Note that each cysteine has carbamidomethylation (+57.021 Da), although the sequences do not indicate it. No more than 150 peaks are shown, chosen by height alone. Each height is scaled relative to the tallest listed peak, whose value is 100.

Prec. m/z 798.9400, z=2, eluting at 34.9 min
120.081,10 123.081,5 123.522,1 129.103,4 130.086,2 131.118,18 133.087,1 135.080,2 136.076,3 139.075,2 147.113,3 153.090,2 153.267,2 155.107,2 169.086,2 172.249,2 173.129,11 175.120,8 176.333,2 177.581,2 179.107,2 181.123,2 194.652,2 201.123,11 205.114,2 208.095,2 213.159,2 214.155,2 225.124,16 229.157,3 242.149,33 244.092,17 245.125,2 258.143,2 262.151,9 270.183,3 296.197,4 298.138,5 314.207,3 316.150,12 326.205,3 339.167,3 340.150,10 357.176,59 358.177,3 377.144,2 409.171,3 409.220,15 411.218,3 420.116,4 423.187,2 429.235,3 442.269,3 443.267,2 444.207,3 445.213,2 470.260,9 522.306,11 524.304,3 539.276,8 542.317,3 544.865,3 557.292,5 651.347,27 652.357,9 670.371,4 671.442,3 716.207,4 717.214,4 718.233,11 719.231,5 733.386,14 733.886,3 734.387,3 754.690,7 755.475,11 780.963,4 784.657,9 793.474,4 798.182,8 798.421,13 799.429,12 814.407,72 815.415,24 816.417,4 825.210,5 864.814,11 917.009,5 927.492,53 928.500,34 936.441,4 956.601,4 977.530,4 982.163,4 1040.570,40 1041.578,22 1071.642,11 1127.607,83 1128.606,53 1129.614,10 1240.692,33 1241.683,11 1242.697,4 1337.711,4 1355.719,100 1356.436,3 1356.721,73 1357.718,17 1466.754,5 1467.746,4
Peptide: IQDLSLLYQ(+0.98)LFSR
Conf.: very high, 99%
PTMs: deamidation on Q9; Elemental formula: C74H117N17O22; Monoisotopic mass: 1595.8559 Da; Bonds covered: 11 of 12; Organism: Homo sapiens
Peaks accounted for: 120.081 [F immonium], 136.076 [Y immonium], 173.129 [int(LS-CO)], 175.120 [y1], 201.123 [int(LS)], 214.155 [a2], 225.124 [b2-NH3], 242.149 [b2], 244.092 [int(QD)], 245.125 [y2-NH3], 262.151 [y2], 296.197 [int(LSL-H2O)], 298.138 [int(DLS-H2O)], 314.207 [int(LSL)], 316.150 [int(DLS)], 339.167 [b3-H2O], 340.150 [b3-NH3], 357.176 [b3], 358.177 [b3 M+1], 409.220 [y3], 429.235 [int(DLSL)], 444.207 [int(QDLS)], 470.260 [b4], 522.306 [y4], 539.276 [b5-H2O], 557.292 [b5], 651.347 [y5], 652.357 [y5 M+1], 670.371 [b6], 733.386 [y12-H2O^2], 733.886 [y12-H2O^2 M+1], 734.387 [y12-H2O^2 M+2], 814.407 [y6], 815.415 [y6 M+1], 816.417 [y6 M+2], 927.492 [y7], 928.500 [y7 M+1], 1040.570 [y8], 1041.578 [y8 M+1], 1127.607 [y9], 1128.606 [y9 M+1], 1129.614 [y9 M+2], 1240.692 [y10], 1337.711 [y11-H2O], 1355.719 [y11], 1356.721 [y11 M+1], 1357.718 [y11 M+2], 1466.754 [y12-NH3], 1467.746 [y12-NH3 M+1]

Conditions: The specimen is from Homo sapiens. Sample conditions: run type: fraction series; strain: HEK293; material: cells; fraction: 13. Digestion of the proteins employed trypsin. The peptide ions were fragmented by HCD.